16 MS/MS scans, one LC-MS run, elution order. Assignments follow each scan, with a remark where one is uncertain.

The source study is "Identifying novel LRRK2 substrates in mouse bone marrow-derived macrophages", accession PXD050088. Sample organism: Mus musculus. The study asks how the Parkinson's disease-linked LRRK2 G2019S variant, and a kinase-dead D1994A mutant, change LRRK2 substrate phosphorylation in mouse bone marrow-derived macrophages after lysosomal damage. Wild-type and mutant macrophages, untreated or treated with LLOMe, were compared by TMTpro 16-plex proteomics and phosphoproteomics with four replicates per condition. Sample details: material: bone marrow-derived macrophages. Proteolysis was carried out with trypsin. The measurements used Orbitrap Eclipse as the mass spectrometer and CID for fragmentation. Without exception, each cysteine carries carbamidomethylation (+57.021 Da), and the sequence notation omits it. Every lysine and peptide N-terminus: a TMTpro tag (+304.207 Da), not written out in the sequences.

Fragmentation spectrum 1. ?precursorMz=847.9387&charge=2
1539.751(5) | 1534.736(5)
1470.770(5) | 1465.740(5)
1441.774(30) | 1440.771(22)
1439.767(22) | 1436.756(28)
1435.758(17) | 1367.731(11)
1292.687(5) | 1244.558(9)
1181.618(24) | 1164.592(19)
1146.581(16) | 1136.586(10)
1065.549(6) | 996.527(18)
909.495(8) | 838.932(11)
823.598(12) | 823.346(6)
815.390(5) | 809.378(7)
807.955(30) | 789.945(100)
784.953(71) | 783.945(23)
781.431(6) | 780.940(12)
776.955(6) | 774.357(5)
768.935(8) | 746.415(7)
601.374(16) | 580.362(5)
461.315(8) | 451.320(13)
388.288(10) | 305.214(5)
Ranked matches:
- RAS(ph)SGGSQEK [95%]
Protein match: Lysine-specific demethylase 9 (Rsbn1, Q80T69)
Fragment annotation: 451.320 y1 | 580.362 y2 | 909.495 y6 | 996.527 y7 | 461.315 b1 | 1244.558 b9 | 1065.549 y8-H3PO4 | 1136.586 y9-H3PO4 | 601.374 b3-H3PO4 | 1146.581 b9-H3PO4 | 838.932 p-H2O++ | 305.214 whole tag

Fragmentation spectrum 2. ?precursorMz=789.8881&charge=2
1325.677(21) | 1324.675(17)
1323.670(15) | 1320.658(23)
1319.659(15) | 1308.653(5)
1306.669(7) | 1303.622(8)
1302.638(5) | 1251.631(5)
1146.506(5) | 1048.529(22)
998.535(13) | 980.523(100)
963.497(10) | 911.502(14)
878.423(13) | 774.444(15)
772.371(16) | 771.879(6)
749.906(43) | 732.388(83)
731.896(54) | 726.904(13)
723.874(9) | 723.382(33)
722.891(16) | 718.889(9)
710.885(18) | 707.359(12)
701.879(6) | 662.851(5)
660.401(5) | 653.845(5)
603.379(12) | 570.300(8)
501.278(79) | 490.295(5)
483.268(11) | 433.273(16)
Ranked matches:
- QGLGNHS(ph)PGATR [95%]
- QGLGNHSPGAT(ph)R [5%]
Protein match: Amyloid beta A4 precursor protein-binding family B member 1-interacting protein (Apbb1ip, Q8R5A3)
Fragment annotation under the best match: 501.278 y5 | 1146.506 y11 | 433.273 b1 | 490.295 b2 | 603.379 b3 | 660.401 b4 | 774.444 b5 | 911.502 b6 | 1303.622 b10 | 483.268 y5-H2O | 570.300 y6-H3PO4 | 707.359 y7-H3PO4 | 878.423 y9-H3PO4 | 1048.529 y11-H3PO4 | 980.523 b7-H3PO4 | 653.845 b11-H3PO4++

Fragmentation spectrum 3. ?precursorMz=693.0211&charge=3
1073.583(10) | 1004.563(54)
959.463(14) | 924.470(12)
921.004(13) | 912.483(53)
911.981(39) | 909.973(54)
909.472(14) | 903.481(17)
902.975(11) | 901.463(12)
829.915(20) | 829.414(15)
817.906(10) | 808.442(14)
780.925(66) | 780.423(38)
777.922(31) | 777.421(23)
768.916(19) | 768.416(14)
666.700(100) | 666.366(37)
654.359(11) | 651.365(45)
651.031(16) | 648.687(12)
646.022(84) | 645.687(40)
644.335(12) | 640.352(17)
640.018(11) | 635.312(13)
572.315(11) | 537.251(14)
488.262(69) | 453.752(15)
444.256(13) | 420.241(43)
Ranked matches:
- DTTQRS(ph)PVHVQPTAR [99%]
Protein match: AHNAK nucleoprotein 2 (Ahnak2, A0A7N9VR94)
Fragment annotation: 444.256 y4 | 572.315 y5 | 808.442 y7 | 1004.563 y9 | 829.414 y14++ | 420.241 b1 | 453.752 b5++ | 537.251 b6++ | 635.312 b8++ | 654.359 y6-NH3 | 1073.583 y10-H3PO4 | 780.423 y14-H3PO4++ | 488.262 b6-H3PO4++ | 768.416 b11-H3PO4++ | 768.916 b11-H3PO4++ iso1 | 780.925 y14-H3PO4++ iso1 | 829.915 y14++ iso1

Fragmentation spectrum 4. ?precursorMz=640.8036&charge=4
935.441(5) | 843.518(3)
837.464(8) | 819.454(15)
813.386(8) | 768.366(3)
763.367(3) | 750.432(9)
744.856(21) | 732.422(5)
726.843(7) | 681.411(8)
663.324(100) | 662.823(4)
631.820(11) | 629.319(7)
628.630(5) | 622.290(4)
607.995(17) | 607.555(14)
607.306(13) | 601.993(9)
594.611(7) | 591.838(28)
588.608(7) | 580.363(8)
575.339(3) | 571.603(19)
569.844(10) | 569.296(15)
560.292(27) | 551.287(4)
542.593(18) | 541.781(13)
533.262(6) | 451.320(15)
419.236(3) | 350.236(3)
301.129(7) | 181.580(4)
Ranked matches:
- RQQYSDQDYHSS(ph)TEK [85%]
- RQQYSDQDYHS(ph)STEK [15%]
Protein match: Tight junction protein 2 (Tjp2, Q9Z0U1)
Fragment annotation under the best match: 451.320 y1 | 580.363 y2 | 681.411 y3 | 935.441 y5 | 541.781 b6++ | 663.324 b8++ | 744.856 b9++ | 813.386 b10++ | 542.593 b10+++ | 571.603 b11+++ | 750.432 y4-H3PO4 | 837.464 y5-H3PO4 | 419.236 y5-H3PO4++ | 569.296 y7-H3PO4++ | 301.129 int. YH

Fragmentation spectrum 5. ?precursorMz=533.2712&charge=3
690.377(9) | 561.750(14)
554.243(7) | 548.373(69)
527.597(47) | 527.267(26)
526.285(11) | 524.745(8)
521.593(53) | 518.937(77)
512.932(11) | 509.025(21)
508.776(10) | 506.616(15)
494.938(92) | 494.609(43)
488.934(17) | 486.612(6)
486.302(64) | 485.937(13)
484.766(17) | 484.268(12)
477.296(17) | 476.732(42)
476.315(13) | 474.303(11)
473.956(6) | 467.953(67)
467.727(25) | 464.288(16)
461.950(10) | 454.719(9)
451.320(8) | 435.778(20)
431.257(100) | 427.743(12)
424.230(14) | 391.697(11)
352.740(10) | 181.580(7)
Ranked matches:
- GS(ph)PRTS(ph)PK [95%]
Protein match: Enhancer of mRNA-decapping protein 4 (Edc4, Q3UJB9)
Fragment annotation: 451.320 y1 | 548.373 y2 | 391.697 b4++ | 486.302 y6-H3PO4++ | 526.285 y6-H2O++ | 431.257 b2-H3PO4 | 476.732 b6-H3PO4++ | 527.267 p-H2O+++ | 527.597 p-NH3+++

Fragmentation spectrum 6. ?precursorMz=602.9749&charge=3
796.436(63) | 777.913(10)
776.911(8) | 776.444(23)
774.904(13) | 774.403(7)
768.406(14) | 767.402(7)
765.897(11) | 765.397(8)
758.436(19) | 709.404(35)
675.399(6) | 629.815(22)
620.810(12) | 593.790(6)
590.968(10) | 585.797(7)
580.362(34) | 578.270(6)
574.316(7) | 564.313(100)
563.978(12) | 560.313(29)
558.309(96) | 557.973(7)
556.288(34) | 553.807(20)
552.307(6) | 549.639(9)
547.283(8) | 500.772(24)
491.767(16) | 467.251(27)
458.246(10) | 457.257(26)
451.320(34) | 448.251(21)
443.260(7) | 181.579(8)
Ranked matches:
- TS(ph)SLTHSEEK [40%]
- TSS(ph)LTHSEEK [30%]
- T(ph)SSLTHSEEK [25%]
Protein match: Ran-binding protein 3 (Ranbp3, Q9CT10)
Fragment annotation under the best match: 451.320 y1 | 580.362 y2 | 709.404 y3 | 796.436 y4 | 467.251 y5++ | 574.316 y7++ | 458.246 y5-H2O++ | 675.399 b4-H3PO4 | 776.444 b5-H3PO4 | 457.257 b6-H3PO4++ | 500.772 b7-H3PO4++ | 629.815 b9-H3PO4++

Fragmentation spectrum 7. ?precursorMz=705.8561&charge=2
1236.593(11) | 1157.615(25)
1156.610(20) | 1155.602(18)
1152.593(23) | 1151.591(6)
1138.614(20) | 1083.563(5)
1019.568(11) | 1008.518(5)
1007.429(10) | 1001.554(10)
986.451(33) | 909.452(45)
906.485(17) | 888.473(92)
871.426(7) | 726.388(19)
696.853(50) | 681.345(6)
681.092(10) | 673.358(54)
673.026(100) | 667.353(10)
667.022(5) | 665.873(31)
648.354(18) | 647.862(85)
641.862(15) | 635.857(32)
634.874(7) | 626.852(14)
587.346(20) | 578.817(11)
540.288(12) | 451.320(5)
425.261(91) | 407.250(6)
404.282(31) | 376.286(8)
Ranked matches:
- VGGS(ph)SVDLHR [98%]
Fragment annotation: 425.261 y3 | 540.288 y4 | 726.388 y6 | 1007.429 y9 | 404.282 b1 | 871.426 b6 | 986.451 b7 | 1236.593 b9 | 407.250 y3-H2O | 909.452 y9-H3PO4 | 587.346 b4-H3PO4 | 888.473 b7-H3PO4 | 1001.554 b8-H3PO4 | 1138.614 b9-H3PO4 | 376.286 a1 | 696.853 p-H2O++

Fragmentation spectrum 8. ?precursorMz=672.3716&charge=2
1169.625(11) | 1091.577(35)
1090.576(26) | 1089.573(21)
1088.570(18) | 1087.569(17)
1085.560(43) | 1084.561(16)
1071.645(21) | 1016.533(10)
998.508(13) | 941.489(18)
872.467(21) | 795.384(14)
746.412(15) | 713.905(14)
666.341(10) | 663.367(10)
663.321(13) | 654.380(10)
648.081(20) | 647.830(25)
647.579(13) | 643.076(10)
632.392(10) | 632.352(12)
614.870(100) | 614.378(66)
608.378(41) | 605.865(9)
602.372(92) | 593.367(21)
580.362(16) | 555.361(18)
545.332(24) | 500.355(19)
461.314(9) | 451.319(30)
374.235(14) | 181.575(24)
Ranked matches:
- RS(ph)SELLVR [55%]
- RSS(ph)ELLVR [35%]
Protein match: Kinesin light chain 4 (Klc4, Q9DBS5)
Fragment annotation under the best match: 500.355 y4 | 461.314 b1 | 1169.625 b7 | 746.412 b4-H3PO4 | 1071.645 b7-H3PO4 | 663.367 p-H2O++

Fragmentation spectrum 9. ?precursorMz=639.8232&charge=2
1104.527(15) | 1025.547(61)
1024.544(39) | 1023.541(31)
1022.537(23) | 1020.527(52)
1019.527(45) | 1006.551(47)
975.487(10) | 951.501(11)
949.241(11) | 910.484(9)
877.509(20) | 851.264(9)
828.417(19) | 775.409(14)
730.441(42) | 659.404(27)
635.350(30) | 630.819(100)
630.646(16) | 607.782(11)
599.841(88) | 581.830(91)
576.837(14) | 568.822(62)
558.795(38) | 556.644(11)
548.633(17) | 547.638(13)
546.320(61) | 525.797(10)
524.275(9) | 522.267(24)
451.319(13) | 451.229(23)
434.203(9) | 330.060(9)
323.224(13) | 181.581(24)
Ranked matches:
- TGT(ph)LAFER [65%]
- T(ph)GTLAFER [30%]
Protein match: Arachidonate 5-lipoxygenase-activating protein (Alox5ap, P30355)
Fragment annotation under the best match: 451.229 y3 | 522.267 y4 | 635.350 y5 | 828.417 b5 | 975.487 b6 | 1104.527 b7 | 434.203 y3-NH3 | 775.409 y7-H3PO4 | 546.320 b3-H3PO4 | 659.404 b4-H3PO4 | 730.441 b5-H3PO4 | 877.509 b6-H3PO4 | 1006.551 b7-H3PO4 | 630.819 p-H2O++

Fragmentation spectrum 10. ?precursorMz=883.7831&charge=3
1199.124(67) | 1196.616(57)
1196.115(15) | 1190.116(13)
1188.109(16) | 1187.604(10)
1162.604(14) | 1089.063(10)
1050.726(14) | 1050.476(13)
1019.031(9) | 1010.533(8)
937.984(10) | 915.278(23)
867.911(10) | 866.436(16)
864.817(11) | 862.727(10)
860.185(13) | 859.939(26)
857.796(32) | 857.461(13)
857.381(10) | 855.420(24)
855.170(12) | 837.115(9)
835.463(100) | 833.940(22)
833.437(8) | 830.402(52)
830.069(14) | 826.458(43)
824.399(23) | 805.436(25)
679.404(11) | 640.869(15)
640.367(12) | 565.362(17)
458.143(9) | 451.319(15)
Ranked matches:
- AAS(ph)QLEAGEELRTTENGGK [90%]
Protein match: Inositol 1,4,5-triphosphate receptor associated 2 (Irag2, Q60664)
Fragment annotation: 451.319 y1 | 565.362 y3 | 679.404 y4 | 1010.533 y7 | 640.367 y9++ | 833.437 y13++ | 855.420 b5 | 640.869 y9++ iso1

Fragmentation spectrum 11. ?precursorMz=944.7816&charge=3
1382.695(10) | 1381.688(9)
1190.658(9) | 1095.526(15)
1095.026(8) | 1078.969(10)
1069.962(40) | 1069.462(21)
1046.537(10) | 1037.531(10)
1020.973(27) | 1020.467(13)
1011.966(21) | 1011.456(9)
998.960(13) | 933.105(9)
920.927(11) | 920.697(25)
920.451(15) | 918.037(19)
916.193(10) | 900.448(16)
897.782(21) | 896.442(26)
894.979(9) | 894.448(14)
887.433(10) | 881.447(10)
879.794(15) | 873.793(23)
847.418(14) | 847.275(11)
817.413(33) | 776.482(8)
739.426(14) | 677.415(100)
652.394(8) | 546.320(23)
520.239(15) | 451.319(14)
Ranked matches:
- ATS(ph)PPHLDGTS(ph)NPESTVPEK [55%]
- ATS(ph)PPHLDGT(ph)SNPESTVPEK [20%]
Fragment annotation under the best match: 451.319 y1 | 677.415 y3 | 776.482 y4 | 1190.658 y8 | 1095.026 y17++ | 920.927 y14-NH3++ | 546.320 b3-H3PO4 | 1069.462 b17-H2O++ | 1069.962 b17-NH3++ | 1095.526 y17++ iso1

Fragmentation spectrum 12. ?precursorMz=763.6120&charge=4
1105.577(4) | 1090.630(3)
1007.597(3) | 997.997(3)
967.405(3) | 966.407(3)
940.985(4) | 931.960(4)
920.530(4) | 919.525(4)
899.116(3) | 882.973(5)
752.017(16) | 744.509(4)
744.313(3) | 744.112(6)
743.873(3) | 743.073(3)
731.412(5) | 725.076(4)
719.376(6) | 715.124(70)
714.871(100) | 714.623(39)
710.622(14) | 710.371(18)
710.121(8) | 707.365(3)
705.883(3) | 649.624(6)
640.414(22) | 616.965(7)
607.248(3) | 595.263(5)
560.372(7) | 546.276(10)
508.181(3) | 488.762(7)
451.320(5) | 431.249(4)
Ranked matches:
- FRS(ph)PSDDGSGGIRDDGQLS(ph)PGVLVR [45%]
- FRSPS(ph)DDGSGGIRDDGQLS(ph)PGVLVR [15%]
Fragment annotation under the best match: 640.414 y6 | 1105.577 y10 | 931.960 y18++ | 595.263 b7++ | 649.624 b15+++ | 1007.597 y10-H3PO4 | 882.973 y18-H3PO4++ | 997.997 y20-H3PO4++ | 431.249 b5-H3PO4++ | 488.762 b6-H3PO4++ | 546.276 b7-H3PO4++

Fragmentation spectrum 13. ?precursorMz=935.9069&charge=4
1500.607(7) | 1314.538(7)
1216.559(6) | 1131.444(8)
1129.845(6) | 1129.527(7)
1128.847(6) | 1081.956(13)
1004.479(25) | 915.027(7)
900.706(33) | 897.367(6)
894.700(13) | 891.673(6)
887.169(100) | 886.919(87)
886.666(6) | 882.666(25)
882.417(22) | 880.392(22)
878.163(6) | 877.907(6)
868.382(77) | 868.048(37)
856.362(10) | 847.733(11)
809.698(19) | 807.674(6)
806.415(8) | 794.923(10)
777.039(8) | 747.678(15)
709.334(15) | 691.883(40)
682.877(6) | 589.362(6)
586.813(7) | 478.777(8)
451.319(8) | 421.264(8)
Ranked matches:
- GLNGCES(ph)PDADDYFEHS(ph)PLSEDRFSK [98%]
Protein match: Myocyte-specific enhancer factor 2A (Mef2a, Q60929)
Fragment annotation: 451.319 y1 | 421.264 y4++ | 478.777 y5++ | 586.813 y7++ | 691.883 y9++ | 709.334 y14+++ | 747.678 y15+++ | 809.698 y17+++ | 880.392 y19+++ | 589.362 b3 | 806.415 b5 | 1314.538 b9 | 1500.607 b11 | 682.877 y9-H2O++ | 794.923 y11-H3PO4++ | 1129.527 y16-H3PO4++ | 1004.479 b7-H3PO4 | 1216.559 b9-H3PO4

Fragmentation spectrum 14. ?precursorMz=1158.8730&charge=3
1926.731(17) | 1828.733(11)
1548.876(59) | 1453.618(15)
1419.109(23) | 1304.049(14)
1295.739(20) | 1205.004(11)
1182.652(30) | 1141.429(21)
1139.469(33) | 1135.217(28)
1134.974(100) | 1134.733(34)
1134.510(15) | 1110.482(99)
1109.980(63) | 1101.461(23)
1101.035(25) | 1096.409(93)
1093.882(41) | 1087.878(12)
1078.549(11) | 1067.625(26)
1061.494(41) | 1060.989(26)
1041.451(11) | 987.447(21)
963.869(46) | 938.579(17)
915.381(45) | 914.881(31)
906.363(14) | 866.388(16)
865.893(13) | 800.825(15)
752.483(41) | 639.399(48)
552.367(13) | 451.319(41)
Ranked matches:
- TRT(ph)EDS(ph)EQDGDLDGPVIDESVLSTK [55%]
- T(ph)RTEDS(ph)EQDGDLDGPVIDESVLSTK [40%]
Protein match: Terminal uridylyltransferase 7 (Tut7, Q5BLK4)
Fragment annotation under the best match: 451.319 y1 | 552.367 y2 | 639.399 y3 | 752.483 y4 | 938.579 y6 | 1067.625 y7 | 1182.652 y8 | 1295.739 y9 | 1548.876 y12 | 987.447 b5 | 906.363 b12++ | 1926.731 b13 | 963.869 b13++ | 800.825 b11-H3PO4++ | 914.881 b13-H3PO4++ | 1041.451 b16-H3PO4++ | 1453.618 b23-NH3++ | 915.381 b13-H3PO4++ iso1

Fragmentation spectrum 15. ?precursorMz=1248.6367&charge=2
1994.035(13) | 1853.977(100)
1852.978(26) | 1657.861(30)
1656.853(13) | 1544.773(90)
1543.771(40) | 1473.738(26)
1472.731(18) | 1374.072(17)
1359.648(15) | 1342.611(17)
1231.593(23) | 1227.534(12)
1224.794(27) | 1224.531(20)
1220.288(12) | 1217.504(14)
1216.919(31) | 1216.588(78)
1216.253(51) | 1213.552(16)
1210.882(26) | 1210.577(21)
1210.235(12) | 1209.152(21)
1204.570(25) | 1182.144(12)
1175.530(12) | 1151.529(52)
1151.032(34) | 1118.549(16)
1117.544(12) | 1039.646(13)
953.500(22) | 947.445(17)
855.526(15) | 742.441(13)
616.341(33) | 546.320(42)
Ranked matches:
- TAS(ph)PVIALQNGLSEDEALQR [85%]
- T(ph)ASPVIALQNGLSEDEALQR [5%]
Protein match: AN1-type zinc finger protein 2B (Zfand2b, Q91X58)
Fragment annotation under the best match: 616.341 y5 | 947.445 y8 | 1117.544 y10 | 1231.593 y11 | 1359.648 y12 | 1472.731 y13 | 1543.771 y14 | 1656.853 y15 | 1852.978 y17 | 953.500 b6 | 1342.611 y12-NH3 | 546.320 b3-H3PO4 | 742.441 b5-H3PO4 | 855.526 b6-H3PO4 | 1039.646 b8-H3PO4 | 1118.549 y10 iso1 | 1473.738 y13 iso1

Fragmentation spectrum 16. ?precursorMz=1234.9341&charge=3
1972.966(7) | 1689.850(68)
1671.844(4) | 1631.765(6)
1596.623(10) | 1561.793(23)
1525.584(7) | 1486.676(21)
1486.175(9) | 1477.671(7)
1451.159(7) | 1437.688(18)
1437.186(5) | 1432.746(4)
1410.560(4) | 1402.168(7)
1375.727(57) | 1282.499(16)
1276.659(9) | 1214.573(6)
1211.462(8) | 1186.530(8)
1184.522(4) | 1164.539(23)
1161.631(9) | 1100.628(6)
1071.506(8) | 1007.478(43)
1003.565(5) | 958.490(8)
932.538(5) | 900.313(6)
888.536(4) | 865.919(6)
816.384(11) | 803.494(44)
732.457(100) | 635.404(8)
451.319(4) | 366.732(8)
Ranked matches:
- LIDLEDSADVGEQPGEVGYSGS(ph)PAEAPPSK [70%]
- LIDLEDSADVGEQPGEVGYS(ph)GSPAEAPPSK [20%]
- LIDLEDSADVGEQPGEVGY(ph)SGSPAEAPPSK [5%]
Protein match: RalBP1-associated Eps domain-containing protein 1 (Reps1, O54916)
Fragment annotation under the best match: 451.319 y1 | 635.404 y3 | 732.457 y4 | 366.732 y4++ | 803.494 y5 | 932.538 y6 | 1100.628 y8 | 1631.765 y13 | 816.384 y13++ | 865.919 y14++ | 1007.478 y17++ | 1071.506 y18++ | 1164.539 y20++ | 888.536 b5 | 1003.565 b6 | 1161.631 b8 | 1276.659 b9 | 1375.727 b10 | 1432.746 b11 | 1561.793 b12 | 1689.850 b13 | 1972.966 b16 | 958.490 y17-H3PO4++ | 1671.844 b13-H2O